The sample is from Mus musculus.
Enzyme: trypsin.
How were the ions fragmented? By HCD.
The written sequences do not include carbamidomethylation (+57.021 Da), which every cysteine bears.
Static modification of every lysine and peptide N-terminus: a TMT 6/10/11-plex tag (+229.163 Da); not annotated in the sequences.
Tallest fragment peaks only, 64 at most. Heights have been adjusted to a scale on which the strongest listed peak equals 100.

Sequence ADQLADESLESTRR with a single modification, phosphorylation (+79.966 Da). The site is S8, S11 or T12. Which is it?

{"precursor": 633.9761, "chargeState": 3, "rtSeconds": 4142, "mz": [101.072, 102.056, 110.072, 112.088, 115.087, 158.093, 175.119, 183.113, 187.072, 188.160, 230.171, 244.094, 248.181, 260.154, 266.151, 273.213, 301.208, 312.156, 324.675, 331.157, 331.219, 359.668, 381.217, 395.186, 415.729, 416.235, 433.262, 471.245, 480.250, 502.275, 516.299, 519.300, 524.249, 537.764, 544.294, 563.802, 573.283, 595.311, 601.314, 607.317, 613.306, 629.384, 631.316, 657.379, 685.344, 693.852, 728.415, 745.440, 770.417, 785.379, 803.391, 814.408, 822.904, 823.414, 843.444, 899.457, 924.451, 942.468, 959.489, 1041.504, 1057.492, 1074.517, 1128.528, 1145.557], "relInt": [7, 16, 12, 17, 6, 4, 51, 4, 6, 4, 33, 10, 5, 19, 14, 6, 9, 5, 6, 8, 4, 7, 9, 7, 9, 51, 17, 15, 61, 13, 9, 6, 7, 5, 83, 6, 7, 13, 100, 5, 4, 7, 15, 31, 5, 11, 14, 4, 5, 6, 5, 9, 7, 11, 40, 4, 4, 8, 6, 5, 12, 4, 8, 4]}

The site turns out to be S8: ADQLADES[+79.9663]LESTRR. The signal assigned to y4++ at 260.154, y6++ at 381.217 and y4 at 519.300 is compatible with S8 and not with S11. A fit to y4++ at 260.154, y6++ at 381.217 and y4 at 519.300 is obtained with S8 and not with T12.

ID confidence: firm
Ion assignments: 101.072 Imm-Q, 102.056 Imm-E, 112.088 Imm-R-NH3, 158.093 y1-NH3, 175.119 y1, 187.072 int(AD), 230.171 tag ion, 244.094 int(DQ), 260.154 y4++, 273.213 a1, 301.208 b1, 324.675 y5++, 331.219 y2, 381.217 y6++, 415.729 y7-H3PO4++, 416.235 b2, 480.250 y8-H3PO4++, 502.275 y4-NH3, 516.299 a3, 519.300 y4, 537.764 y9-H3PO4++, 544.294 b3, 573.283 y10-H3PO4++, 601.314 precursor-H3PO4+++, 629.384 a4, 631.316 y5-NH3, 657.379 b4, 693.852 y12-H3PO4++, 728.415 b5, 814.408 b13-H3PO4++, 843.444 b6, 959.489 y8-H3PO4, 1041.504 b8-H3PO4, 1074.517 y9-H3PO4, 1145.557 y10-H3PO4